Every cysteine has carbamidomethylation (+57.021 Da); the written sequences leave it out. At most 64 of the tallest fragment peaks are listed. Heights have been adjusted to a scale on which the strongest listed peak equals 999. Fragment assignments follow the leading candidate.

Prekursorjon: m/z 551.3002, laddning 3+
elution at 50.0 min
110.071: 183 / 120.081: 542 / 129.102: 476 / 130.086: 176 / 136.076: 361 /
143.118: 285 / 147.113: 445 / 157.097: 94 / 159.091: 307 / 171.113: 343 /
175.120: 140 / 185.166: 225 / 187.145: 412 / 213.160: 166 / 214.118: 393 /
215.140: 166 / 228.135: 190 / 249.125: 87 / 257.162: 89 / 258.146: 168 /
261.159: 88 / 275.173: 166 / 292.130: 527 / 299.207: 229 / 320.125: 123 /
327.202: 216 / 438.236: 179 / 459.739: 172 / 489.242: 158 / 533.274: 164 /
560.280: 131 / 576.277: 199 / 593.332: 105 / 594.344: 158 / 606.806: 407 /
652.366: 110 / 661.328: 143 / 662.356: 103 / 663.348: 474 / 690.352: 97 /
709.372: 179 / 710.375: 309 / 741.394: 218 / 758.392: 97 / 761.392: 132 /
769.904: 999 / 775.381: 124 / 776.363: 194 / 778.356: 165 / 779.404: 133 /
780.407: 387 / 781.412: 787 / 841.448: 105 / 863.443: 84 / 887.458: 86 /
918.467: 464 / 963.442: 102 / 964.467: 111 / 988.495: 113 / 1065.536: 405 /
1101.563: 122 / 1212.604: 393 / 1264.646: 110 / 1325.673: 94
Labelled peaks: 147.113 [y1] | 275.173 [y2] | 438.236 [y3] | 652.366 [y5] | 781.412 [y6] | 918.467 [y7] | 459.739 [y7^2] | 1065.536 [y8] | 533.274 [y8^2] | 1212.604 [y9] | 606.806 [y9^2] | 663.348 [y10^2] | 741.394 [y12^2] | 769.904 [y13^2] | 171.113 [b2] | 228.135 [b3] | 327.202 [b4] | 1101.563 [b10] | 129.102 [y1-18] | 130.086 [y1-17] | 257.162 [y2-18] | 258.146 [y2-17] | 761.392 [y13-17^2] | 143.118 [a2] | 299.207 [a4] | 157.097 [int(GV)] | 185.166 [int(VI-28)] | 187.145 [int(TL-28)] | 213.160 [int(VI)] | 214.118 [int(GGV)] | 215.140 [int(TL)] | 261.159 [int(IF)] | 292.130 [int(YQ)] | 110.071 [imm(H)] | 120.081 [imm(F)] | 136.076 [imm(Y)]
Shortlist:
  IGGVIFFHETLYQK (prob. 0.99)
Intensity explained: 73%; Neutral mass: 1650.879 Da; Stretches of unproven order: none

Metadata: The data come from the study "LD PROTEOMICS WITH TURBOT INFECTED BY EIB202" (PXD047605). The sample was obtained from Scophthalmus maximus. The digesting enzyme was trypsin. The instrument in this experiment was Q Exactive HF; ions were fragmented by HCD.